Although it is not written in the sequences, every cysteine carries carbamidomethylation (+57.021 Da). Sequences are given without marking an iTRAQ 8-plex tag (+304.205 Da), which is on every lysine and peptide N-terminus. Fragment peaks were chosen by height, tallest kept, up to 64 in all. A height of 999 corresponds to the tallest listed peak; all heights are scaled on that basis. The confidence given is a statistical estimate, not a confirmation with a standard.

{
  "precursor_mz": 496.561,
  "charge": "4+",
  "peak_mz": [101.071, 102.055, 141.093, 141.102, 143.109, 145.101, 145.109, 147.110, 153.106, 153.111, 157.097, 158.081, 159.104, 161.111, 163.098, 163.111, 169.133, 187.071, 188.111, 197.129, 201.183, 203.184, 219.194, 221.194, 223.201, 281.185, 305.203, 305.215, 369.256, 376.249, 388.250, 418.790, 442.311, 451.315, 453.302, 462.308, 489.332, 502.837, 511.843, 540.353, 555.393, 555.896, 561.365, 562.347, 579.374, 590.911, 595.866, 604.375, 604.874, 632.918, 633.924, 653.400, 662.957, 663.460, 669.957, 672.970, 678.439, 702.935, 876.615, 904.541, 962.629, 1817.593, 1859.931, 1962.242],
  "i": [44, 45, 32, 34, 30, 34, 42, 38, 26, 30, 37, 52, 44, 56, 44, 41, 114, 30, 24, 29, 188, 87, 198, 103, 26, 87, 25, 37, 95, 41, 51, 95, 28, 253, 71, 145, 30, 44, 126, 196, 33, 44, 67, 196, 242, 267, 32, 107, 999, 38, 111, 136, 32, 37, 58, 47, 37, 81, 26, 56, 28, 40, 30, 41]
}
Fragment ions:
ion	m/z
y1	451.315
y2	579.374
y3	678.439
y4^2	388.250
y5	904.541
b1^2	369.256
b2^2	418.790
b3^2	462.308
b4^2	511.843
b5^2	540.353
b6^2	604.874
b7^2	653.400
b8^2	702.935
y2-H2O	561.365
y2-NH3	562.347
b3-H2O^2	453.302
b4-H2O^2	502.837
b6-H2O^2	595.866
int(VG)	157.097
int(PV-CO)	169.133
int(GE)	187.071
int(PV)	197.129
imm. Q	101.071
imm. E	102.055
cleaved tag	305.215
Top candidate: KVSVGEPVQK [99%]
Modified residues: only the fixed ones; Formula: C68[13C]21H155N22[15N]3O24; Theoretical neutral mass: 1982.2292 Da; Bond coverage: 9 of 9; Order not shown by the fragments: none

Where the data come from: Sample origin: Phaeodactylum tricornutum. The sample: material: cells; fraction: fraction 3. Instrument | LTQ Orbitrap Velos.